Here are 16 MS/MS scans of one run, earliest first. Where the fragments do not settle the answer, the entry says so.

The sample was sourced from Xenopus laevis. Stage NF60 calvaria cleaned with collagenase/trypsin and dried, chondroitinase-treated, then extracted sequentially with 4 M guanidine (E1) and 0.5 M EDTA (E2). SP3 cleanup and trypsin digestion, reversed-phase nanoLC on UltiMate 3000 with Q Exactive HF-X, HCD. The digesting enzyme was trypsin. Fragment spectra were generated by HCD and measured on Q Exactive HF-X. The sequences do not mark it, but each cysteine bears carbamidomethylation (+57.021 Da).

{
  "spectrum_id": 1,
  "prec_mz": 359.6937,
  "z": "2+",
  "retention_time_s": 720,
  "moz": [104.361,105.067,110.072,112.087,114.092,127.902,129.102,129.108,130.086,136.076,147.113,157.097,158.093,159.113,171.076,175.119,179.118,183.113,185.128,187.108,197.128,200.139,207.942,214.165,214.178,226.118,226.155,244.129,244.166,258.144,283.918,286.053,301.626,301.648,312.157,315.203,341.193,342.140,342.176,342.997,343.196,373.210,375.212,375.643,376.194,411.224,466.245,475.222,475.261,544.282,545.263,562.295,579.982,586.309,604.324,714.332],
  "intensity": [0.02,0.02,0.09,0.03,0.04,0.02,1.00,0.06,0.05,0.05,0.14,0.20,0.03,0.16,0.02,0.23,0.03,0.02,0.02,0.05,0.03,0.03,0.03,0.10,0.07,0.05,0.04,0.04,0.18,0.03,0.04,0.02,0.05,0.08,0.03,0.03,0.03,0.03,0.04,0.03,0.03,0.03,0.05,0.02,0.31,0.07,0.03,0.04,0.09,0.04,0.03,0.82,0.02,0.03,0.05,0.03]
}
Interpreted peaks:
- 175.119: y1 +R
- 376.194: y3 +SN
- 475.261: y4 +V
- 562.295: y5 +S
- 157.097: b2 +GV
- 244.129: b3 +S
- 343.196: b4 +V
- 158.093: y1-NH3
- 545.263: y5-NH3
- 226.118: b3-H2O
- 129.102: a2
- 315.203: a4
- 159.113: VS-CO internal
- 187.108: VS internal
- 373.210: VSVS internal
- 112.087: immonium R-NH3
Candidate: GVSVSNR [very low]

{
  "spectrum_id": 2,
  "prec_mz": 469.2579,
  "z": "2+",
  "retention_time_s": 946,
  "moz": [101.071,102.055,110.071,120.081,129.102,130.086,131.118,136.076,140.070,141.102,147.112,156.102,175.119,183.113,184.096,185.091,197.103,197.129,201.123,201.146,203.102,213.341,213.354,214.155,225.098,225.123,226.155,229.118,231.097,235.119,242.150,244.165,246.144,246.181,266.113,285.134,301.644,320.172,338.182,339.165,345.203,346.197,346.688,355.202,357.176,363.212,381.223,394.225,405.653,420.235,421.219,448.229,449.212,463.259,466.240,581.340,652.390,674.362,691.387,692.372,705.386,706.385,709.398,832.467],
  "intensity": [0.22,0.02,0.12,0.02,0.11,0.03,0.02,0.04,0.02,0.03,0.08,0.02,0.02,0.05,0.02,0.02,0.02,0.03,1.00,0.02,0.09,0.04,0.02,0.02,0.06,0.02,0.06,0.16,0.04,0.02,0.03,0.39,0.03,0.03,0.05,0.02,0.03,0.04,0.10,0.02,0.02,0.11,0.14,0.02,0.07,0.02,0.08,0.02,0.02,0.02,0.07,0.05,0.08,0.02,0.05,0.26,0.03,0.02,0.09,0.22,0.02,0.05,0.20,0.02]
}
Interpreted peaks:
- 147.112: y1 +K
- 244.165: y2 +P
- 381.223: y3 +H
- 581.340: y5 +LS
- 709.398: y6 +Q
- 355.202: y6^2
- 229.118: b2 +DL
- 357.176: b3 +Q
- 129.102: y1-H2O
- 130.086: y1-NH3
- 226.155: y2-H2O
- 363.212: y3-H2O
- 691.387: y6-H2O
- 692.372: y6-NH3
- 346.197: y6-H2O^2
- 346.688: y6-NH3^2
- 339.165: b3-H2O
- 201.123: a2
- 197.103: SH-CO internal
- 214.155: LQ-CO internal
- 225.098: SH internal
- 235.119: HP internal
- 242.150: LQ internal
- 320.172: LSH-H2O internal
- 338.182: LSH internal
- 466.240: QLSH internal
- 101.071: immonium Q
- 110.071: immonium H
Candidate: DLQLSHPK [moderate]

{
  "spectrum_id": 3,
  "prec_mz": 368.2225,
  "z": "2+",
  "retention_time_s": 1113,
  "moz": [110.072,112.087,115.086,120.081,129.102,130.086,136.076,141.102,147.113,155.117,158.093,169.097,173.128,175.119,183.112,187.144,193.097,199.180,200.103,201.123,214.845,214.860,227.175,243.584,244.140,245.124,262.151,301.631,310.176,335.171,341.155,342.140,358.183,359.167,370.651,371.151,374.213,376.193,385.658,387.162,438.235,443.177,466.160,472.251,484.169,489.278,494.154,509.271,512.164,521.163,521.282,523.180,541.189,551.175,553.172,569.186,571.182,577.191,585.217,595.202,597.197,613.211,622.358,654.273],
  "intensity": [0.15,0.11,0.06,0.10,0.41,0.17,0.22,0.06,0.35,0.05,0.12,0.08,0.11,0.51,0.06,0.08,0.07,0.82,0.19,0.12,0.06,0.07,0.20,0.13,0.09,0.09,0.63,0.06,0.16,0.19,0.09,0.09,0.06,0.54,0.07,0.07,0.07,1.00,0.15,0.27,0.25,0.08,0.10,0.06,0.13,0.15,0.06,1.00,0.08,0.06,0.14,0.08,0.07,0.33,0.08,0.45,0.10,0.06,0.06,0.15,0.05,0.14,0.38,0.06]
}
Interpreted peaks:
- 147.113: y1 +K
- 310.176: y2 +Y
- 438.235: y4 +AG
- 509.271: y5 +A
- 622.358: y6 +L
- 227.175: b2 +LL
- 129.102: y1-H2O
- 130.086: y1-NH3
- 199.180: a2
- 200.103: AAG internal
- 136.076: immonium Y
Candidate: LLAAGYK [high]
Chemical formula: C35H58N8O9

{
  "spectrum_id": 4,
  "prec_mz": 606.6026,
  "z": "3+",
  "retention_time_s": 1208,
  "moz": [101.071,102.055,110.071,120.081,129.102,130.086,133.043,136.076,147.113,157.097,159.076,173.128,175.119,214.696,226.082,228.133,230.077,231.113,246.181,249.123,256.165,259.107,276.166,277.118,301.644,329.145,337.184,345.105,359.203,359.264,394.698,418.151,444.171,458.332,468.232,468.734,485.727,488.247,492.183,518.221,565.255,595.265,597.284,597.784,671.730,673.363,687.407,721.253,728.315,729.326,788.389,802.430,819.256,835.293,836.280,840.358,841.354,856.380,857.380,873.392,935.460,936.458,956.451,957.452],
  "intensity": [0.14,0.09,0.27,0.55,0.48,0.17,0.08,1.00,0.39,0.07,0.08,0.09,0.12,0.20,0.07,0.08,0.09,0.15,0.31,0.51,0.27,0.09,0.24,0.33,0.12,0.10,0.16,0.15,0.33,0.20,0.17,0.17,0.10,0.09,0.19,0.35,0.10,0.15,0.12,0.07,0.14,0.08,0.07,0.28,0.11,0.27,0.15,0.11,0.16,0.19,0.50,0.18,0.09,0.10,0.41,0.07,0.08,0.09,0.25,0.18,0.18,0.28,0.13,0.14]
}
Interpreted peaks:
- 147.113: y1 +K
- 246.181: y2 +V
- 359.264: y3 +I
- 458.332: y4 +V
- 687.407: y6 +ND
- 802.430: y7 +D
- 129.102: y1-H2O
- 130.086: y1-NH3
- 226.082: b2-NH3
- 492.183: b4-NH3
- 721.253: b6-NH3
- 835.293: b7-H2O
- 836.280: b7-NH3
- 418.151: b7-H2O^2
- 671.730: b11-H2O^2
- 101.071: a1
- 329.145: NDV internal
- 345.105: NDD internal
- 444.171: DNDV internal
- 102.055: immonium E
- 110.071: immonium H
- 136.076: immonium Y
Candidate: QNEHNDDYDNDVIVK [high]
Chemical formula: C75H112N22O31

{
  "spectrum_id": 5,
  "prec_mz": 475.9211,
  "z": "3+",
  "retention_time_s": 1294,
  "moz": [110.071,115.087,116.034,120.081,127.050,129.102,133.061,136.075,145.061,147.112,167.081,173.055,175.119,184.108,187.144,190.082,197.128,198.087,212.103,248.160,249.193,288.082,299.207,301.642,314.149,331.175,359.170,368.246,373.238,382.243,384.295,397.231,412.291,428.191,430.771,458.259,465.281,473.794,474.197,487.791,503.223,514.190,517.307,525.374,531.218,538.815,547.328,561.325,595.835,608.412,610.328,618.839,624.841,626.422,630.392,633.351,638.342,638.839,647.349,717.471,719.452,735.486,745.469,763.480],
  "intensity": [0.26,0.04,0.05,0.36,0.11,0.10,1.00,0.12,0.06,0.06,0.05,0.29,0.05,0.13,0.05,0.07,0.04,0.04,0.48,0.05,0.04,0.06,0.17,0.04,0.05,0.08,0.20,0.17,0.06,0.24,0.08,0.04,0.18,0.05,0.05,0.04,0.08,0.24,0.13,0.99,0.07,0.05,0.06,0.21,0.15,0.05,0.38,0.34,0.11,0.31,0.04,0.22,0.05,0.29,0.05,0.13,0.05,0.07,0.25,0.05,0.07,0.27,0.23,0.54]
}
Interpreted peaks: none
Candidate: unknown

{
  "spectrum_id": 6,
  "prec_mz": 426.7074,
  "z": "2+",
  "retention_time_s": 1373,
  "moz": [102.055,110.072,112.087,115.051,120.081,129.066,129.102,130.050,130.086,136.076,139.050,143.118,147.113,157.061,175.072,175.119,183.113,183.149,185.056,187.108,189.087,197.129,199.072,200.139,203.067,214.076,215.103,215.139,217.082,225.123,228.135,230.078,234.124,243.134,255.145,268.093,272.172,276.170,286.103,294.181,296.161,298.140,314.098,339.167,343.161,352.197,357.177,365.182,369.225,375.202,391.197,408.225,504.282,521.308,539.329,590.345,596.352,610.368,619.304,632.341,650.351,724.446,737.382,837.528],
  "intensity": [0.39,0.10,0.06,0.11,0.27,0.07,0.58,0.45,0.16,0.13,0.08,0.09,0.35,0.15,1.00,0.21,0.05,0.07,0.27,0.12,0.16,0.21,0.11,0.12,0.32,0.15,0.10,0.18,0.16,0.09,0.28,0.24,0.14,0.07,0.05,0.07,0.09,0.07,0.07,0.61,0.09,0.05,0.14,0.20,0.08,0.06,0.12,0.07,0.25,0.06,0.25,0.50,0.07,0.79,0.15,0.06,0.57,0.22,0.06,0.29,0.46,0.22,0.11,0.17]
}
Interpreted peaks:
- 147.113: y1 +K
- 294.181: y2 +F
- 408.225: y3 +N
- 521.308: y4 +L
- 650.351: y5 +E
- 737.382: y6 +S
- 203.067: b2 +DS
- 129.102: y1-H2O
- 130.086: y1-NH3
- 276.170: y2-H2O
- 391.197: y3-NH3
- 504.282: y4-NH3
- 632.341: y5-H2O
- 185.056: b2-H2O
- 314.098: b3-H2O
- 175.072: a2
- 189.087: SE-CO internal
- 199.072: SE-H2O internal
- 200.139: LN-CO internal
- 215.139: EL-CO internal
- 217.082: SE internal
- 225.123: EL-H2O internal
- 228.135: LN internal
- 243.134: EL internal
- 339.167: ELN-H2O internal
- 357.177: ELN internal
- 375.202: LNF internal
- 102.055: immonium E
- 120.081: immonium F
Candidate: DSELNFK [very high]
Chemical formula: C37H57N9O14; From protein: protein S100-A13 (LOC108699645, A0A1L8FD87)

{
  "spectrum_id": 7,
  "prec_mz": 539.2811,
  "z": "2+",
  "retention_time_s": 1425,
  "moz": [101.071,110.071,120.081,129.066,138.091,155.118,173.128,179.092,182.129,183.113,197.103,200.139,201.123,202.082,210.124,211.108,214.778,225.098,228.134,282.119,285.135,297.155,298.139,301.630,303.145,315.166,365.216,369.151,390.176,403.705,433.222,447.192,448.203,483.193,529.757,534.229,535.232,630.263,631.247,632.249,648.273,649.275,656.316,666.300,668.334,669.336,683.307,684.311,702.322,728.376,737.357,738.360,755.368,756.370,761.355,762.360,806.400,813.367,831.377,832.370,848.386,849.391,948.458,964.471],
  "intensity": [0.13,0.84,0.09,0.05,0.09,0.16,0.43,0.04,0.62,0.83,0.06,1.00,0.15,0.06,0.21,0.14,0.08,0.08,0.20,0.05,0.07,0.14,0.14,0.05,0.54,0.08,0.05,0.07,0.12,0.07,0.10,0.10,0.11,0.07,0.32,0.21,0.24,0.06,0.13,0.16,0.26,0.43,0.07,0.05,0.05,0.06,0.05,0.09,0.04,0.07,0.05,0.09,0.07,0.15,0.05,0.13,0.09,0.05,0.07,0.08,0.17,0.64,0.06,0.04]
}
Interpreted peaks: none
Candidate: unidentified

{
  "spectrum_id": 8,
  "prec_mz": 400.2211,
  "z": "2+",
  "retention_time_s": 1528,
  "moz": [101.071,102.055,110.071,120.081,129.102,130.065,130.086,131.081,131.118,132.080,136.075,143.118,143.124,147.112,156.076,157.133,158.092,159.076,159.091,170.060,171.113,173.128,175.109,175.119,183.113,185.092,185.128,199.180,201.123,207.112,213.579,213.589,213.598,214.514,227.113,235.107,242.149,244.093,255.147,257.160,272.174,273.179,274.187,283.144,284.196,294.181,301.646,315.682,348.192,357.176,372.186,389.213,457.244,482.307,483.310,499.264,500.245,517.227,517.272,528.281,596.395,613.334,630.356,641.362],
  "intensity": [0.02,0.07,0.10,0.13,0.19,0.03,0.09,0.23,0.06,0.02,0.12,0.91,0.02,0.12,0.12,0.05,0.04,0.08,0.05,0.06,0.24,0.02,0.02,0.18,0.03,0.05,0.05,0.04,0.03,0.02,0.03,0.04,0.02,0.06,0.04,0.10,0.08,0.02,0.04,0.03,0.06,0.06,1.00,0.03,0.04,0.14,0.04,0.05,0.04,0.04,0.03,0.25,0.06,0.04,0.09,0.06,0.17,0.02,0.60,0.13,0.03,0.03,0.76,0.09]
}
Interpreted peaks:
- 147.112: y1 +K
- 294.181: y2 +F
- 457.244: y3 +Y
- 528.281: y4 +A
- 641.362: y5 +I
- 159.076: b2 +SA
- 129.102: y1-H2O
- 130.086: y1-NH3
- 348.192: y6-NH3^2
- 131.081: a2
- 120.081: immonium F
- 136.075: immonium Y
Candidate: SAIAYFK [moderate]

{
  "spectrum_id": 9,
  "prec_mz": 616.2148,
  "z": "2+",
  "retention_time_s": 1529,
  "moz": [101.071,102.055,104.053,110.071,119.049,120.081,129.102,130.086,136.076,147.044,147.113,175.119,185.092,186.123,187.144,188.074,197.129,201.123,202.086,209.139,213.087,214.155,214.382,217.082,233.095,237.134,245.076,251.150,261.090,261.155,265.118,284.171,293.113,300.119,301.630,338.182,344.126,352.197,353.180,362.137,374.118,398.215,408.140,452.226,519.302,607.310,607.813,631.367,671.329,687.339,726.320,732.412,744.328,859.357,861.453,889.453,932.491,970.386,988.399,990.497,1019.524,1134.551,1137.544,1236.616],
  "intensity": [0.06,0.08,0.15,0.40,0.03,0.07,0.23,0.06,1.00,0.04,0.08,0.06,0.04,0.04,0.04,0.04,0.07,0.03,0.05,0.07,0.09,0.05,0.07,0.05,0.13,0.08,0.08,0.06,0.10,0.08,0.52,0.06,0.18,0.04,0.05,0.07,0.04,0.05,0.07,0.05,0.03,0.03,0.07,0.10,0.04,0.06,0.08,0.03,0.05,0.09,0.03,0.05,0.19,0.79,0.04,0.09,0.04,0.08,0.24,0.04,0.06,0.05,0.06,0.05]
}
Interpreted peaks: none
Candidate: no peptide assigned

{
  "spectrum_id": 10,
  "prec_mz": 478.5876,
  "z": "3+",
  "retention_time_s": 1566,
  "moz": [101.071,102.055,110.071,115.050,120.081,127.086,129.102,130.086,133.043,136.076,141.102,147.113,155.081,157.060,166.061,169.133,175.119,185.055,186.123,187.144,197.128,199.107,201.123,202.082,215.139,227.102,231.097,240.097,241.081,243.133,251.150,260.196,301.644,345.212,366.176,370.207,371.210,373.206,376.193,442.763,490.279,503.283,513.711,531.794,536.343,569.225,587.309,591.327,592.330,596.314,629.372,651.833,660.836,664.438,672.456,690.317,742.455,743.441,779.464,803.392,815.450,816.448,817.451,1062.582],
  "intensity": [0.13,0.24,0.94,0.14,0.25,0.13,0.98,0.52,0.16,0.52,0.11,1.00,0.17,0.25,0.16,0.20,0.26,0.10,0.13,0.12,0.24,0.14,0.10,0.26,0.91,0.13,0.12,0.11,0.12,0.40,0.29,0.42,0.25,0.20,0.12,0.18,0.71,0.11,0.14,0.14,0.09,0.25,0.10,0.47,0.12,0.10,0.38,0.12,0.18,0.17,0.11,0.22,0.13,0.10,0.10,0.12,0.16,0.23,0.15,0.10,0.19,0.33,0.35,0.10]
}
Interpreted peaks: none
Candidate: none found

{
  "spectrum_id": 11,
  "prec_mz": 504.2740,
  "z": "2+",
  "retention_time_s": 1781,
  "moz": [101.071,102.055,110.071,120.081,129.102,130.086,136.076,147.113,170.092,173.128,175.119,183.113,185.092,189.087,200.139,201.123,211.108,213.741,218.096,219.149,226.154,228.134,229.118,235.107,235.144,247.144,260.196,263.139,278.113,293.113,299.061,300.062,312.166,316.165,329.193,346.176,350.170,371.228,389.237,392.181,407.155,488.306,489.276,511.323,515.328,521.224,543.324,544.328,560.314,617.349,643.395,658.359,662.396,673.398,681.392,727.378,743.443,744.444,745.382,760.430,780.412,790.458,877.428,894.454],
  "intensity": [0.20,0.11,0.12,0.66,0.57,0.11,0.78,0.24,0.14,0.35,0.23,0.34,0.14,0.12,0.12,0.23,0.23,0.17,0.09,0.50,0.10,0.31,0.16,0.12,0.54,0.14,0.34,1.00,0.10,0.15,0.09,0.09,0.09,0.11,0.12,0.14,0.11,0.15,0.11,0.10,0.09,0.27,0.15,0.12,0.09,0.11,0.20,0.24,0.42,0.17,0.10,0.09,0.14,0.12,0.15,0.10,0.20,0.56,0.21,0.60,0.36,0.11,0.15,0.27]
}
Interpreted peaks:
- 147.113: y1 +K
- 260.196: y2 +L
- 389.237: y3 +E
- 488.306: y4 +V
- 617.349: y5 +E
- 780.412: y6 +Y
- 894.454: y7 +N
- 228.134: b2 +LN
- 129.102: y1-H2O
- 130.086: y1-NH3
- 371.228: y3-H2O
- 877.428: y7-NH3
- 211.108: b2-NH3
- 200.139: a2
- 392.181: YEV internal
- 407.155: NYE internal
- 521.224: YEVE internal
- 102.055: immonium E
- 136.076: immonium Y
Candidate: LNYEVELK [very high]
Chemical formula: C46H74N10O15; From protein: MGC82984 protein (serpinf1.L, Q6GN71)
Probably mixed in: VFSIAVTNR, charge 2, m/z 503.79; its peaks: y1 175.119, b2 247.144, y4 489.276, y5 560.314, y6 673.398, y7 760.430

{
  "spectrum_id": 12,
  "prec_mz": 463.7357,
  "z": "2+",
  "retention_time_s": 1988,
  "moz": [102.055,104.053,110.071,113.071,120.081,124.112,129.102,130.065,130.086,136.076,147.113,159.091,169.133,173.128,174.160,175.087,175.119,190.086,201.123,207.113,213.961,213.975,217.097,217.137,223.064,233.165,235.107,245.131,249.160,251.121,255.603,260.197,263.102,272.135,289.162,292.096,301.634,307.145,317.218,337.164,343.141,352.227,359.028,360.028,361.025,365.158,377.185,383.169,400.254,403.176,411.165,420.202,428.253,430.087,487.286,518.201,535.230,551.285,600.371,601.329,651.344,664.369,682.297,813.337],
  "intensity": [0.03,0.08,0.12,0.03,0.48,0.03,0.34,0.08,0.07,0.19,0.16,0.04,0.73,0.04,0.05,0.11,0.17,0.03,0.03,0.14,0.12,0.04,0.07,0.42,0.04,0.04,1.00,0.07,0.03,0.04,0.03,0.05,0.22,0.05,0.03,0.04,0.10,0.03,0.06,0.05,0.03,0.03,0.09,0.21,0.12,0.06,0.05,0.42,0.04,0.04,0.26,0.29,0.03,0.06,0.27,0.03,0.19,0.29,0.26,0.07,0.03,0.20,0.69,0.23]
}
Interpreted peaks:
- 147.113: y1 +K
- 260.197: y2 +L
- 317.218: y3 +G
- 551.285: y5 +SM(ox)
- 664.369: y6 +I
- 263.102: b2 +DF
- 129.102: y1-H2O
- 130.086: y1-NH3
- 400.254: y4-CH4SO
- 487.286: y5-CH4SO
- 600.371: y6-CH4SO
- 235.107: a2
- 292.096: SM(ox)G internal
- 104.053: immonium M
- 120.081: immonium F
Candidate: DFISM(ox)GLK [moderate]

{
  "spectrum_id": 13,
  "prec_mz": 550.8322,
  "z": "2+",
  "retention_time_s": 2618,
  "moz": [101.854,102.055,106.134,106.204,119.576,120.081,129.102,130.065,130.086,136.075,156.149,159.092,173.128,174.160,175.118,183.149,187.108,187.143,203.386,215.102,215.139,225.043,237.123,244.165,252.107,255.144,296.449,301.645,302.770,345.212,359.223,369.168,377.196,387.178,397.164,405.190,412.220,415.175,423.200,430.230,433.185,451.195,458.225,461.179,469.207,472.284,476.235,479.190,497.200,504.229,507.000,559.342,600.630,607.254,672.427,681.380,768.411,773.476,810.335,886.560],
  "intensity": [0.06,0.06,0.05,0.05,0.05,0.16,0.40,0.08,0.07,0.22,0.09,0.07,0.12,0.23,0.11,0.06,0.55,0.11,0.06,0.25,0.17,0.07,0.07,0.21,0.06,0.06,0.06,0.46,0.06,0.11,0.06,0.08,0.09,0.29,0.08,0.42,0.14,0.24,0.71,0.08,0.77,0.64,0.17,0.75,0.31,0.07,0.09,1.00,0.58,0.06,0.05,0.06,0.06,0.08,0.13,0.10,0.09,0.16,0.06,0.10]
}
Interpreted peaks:
- 244.165: y2 +PK
- 345.212: y3 +T
- 559.342: y5 +TL
- 672.427: y6 +I
- 773.476: y7 +T
- 886.560: y8 +L
- 215.102: b2 +DV
- 129.102: y1-H2O
- 130.086: y1-NH3
- 187.108: a2
Candidate: DVLTITLTPK [high]
Chemical formula: C50H89N11O16

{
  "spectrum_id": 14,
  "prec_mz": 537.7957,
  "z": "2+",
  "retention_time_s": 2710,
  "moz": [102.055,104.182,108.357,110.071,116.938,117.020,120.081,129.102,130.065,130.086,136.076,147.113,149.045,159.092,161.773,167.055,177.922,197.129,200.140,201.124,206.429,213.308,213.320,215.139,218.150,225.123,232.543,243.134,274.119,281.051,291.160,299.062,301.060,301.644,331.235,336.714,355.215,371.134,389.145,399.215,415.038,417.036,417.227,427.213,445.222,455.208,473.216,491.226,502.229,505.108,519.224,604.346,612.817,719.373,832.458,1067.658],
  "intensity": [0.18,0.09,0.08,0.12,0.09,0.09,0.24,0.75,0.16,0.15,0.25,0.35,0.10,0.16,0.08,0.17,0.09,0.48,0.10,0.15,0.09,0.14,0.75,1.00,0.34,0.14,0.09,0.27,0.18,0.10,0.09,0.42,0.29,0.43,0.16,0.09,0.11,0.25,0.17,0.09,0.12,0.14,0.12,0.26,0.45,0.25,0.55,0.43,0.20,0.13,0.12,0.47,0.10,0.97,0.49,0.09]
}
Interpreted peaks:
- 147.113: y1 +K
- 218.150: y2 +A
- 331.235: y3 +L
- 604.346: y5 +SW
- 719.373: y6 +D
- 832.458: y7 +I
- 243.134: b2 +EL
- 129.102: y1-H2O
- 130.086: y1-NH3
- 200.140: y2-H2O
- 201.124: y2-NH3
- 225.123: b2-H2O
- 102.055: a1
- 215.139: a2
- 371.134: DSW-H2O internal
- 389.145: DSW internal
- 502.229: IDSW internal
- 159.092: immonium W
Candidate: ELIDSWLAK [high]
Chemical formula: C50H79N11O15; From protein: Serpin domain-containing protein (XELAEV_18039571mg, A0A974C830)

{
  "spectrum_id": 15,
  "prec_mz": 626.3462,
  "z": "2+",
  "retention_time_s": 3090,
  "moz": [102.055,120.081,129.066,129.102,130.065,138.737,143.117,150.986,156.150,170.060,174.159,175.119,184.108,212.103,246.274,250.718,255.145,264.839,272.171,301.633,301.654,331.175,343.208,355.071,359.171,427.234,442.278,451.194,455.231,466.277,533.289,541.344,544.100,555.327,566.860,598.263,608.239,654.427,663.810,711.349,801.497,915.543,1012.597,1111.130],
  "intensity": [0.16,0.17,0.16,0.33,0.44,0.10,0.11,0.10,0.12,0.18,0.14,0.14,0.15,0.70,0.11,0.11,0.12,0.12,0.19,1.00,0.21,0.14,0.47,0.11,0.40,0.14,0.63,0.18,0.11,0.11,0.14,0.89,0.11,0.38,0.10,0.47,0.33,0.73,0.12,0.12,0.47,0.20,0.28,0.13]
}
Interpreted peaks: none
Candidate: no confident match

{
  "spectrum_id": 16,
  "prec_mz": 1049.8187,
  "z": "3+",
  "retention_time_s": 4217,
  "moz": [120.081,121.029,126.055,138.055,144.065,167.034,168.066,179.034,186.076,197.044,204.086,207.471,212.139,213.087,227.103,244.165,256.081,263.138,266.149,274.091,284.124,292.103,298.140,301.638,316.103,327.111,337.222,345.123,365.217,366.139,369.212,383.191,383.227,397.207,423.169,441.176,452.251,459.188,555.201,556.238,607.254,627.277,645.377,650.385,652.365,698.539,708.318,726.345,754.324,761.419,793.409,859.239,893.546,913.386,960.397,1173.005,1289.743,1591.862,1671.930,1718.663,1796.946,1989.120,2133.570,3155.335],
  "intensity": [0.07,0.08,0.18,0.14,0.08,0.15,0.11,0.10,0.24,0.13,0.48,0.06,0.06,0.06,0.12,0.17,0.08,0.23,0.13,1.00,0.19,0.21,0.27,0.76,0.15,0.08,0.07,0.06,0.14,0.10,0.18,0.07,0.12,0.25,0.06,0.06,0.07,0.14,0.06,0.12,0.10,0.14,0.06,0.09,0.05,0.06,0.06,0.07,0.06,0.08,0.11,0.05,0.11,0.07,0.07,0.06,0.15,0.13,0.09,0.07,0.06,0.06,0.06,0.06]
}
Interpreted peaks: none
Candidate: no peptide assigned